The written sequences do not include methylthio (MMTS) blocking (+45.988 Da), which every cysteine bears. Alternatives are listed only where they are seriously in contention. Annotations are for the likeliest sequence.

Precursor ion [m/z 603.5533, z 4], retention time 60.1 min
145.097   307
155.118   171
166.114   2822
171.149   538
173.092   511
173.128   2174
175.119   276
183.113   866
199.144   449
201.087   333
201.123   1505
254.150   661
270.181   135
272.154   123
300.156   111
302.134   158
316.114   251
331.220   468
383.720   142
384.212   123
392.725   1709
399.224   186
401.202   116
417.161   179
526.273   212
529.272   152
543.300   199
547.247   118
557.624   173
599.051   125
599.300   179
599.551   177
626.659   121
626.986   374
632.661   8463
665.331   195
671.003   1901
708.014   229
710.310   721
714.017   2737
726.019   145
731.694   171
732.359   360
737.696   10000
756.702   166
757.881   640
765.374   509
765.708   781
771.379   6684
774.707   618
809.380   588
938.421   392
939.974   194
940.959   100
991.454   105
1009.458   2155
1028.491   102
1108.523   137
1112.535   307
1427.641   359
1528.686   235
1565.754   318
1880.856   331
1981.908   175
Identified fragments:
| m/z | ion |
|---|---|
| 175.119 | y1 +R |
| 331.220 | y2 +R |
| 166.114 | y2++ |
| 543.300 | y4 +PD |
| 272.154 | y4++ |
| 392.725 | y6++ +QL |
| 529.272 | y9++ +GTD |
| 757.881 | y14++ |
| 557.624 | y15+++ +R |
| 632.661 | y17+++ +PQ |
| 671.003 | y18+++ +D |
| 714.017 | y19+++ +E |
| 737.696 | y20+++ +A |
| 771.379 | y21+++ +T |
| 201.123 | b2 +VT |
| 401.202 | b4 +AE |
| 526.273 | y4-NH3 |
| 383.720 | y6-H2O++ |
| 384.212 | y6-NH3++ |
| 939.974 | y17-NH3++ |
| 183.113 | b2-H2O |
| 254.150 | b3-H2O |
| 173.128 | a2 |
| 599.051 | p-H2O++++ |
| 599.300 | p-NH3++++ |
| 145.097 | TA-CO internal |
| 173.092 | TA internal |
| 201.087 | AE internal |
| 302.134 | TAE internal |
| 316.114 | AED internal |
| 417.161 | TAED internal |
| 599.551 | p-NH3++++ isotope |
Proposed peptide: VTAEDPQRPSSSVGTDQLPDRR
P(correct): 0.99
Next best: none in contention
Molecular formula: C98H163N33O38
Calculated mass: 2410.1837 Da
Bonds covered: 12 of 21
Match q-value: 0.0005
Taxon: Mus musculus
Stretches of unproven order: P6-Q7, P9-V13, G14-D16, Q17-L18, P19-D20
Likely co-fragmented peptide: VVAEVYDQER [z=2] - b2 199.144, b3 270.181, b4 399.224, y4 547.247, y5 710.310, y6 809.380, y7 938.421, y8 1009.458, y9 1108.523

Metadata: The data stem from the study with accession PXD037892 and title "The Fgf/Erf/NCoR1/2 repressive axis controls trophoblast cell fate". The sample was obtained from Mus musculus. Conditions of this sample: strain: TSGFP trophoblast stem cell line; material: trophoblast stem cells; genotype: Tbl1x-3xFlag overexpression; treatment: PD0325901; dose: 3 µM; extract: anti-FLAG co-immunoprecipitation of nuclear extract, on-bead digest; method: Orbitrap Fusion Lumos. The proteins underwent trypsin digestion. Fragmentation technique: HCD.